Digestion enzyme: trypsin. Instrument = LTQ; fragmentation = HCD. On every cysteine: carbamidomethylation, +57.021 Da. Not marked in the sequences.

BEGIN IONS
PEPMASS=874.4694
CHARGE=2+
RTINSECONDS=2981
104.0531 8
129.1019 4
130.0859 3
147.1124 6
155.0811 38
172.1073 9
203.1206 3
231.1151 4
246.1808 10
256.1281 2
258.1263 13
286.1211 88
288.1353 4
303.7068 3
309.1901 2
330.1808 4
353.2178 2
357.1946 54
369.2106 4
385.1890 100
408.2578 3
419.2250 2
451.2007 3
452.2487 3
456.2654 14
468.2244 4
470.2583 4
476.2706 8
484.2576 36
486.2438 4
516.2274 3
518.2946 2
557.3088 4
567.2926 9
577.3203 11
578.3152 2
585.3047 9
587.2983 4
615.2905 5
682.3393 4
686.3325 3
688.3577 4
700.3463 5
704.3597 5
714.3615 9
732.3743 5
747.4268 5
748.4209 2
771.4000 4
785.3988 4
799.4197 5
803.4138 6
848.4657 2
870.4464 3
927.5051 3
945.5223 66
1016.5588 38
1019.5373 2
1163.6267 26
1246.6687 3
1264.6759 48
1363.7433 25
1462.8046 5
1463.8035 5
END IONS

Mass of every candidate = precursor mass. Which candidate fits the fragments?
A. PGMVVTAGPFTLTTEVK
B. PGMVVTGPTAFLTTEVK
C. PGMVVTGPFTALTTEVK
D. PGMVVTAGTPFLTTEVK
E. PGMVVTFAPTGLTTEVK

Answer E: PGMVVTFAPTGLTTEVK. Count of matched b and y ions: 14 for A, 13 for B, 13 for C, 14 for D and 19 for E.

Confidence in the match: 99%
Explained peaks:
| m/z | ion |
|---|---|
| 147.1124 | y1 |
| 246.1808 | y2 |
| 476.2706 | y4 |
| 577.3203 | y5 |
| 747.4268 | y7 |
| 848.4657 | y8 |
| 945.5223 | y9 |
| 1016.5588 | y10 |
| 1163.6267 | y11 |
| 1264.6759 | y12 |
| 1363.7433 | y13 |
| 1462.8046 | y14 |
| 155.0811 | b2 |
| 286.1211 | b3 |
| 385.1890 | b4 |
| 484.2576 | b5 |
| 585.3047 | b6 |
| 732.3743 | b7 |
| 803.4138 | b8 |
| 129.1019 | y1-H2O |
| 130.0859 | y1-NH3 |
| 927.5051 | y9-H2O |
| 1246.6687 | y12-H2O |
| 567.2926 | b6-H2O |
| 714.3615 | b7-H2O |
| 785.3988 | b8-H2O |
| 258.1263 | a3 |
| 357.1946 | a4 |
| 456.2654 | a5 |
| 557.3088 | a6 |
| 203.1206 | internal MV-CO |
| 231.1151 | internal MV |
| 256.1281 | internal PTG |
| 288.1353 | internal GMV |
| 330.1808 | internal MVV |
| 369.2106 | internal PTGL |
| 419.2250 | internal VTFA |
| 470.2583 | internal PTGLT |
| 104.0531 | immonium M |
| 1463.8035 | y14 M+1 |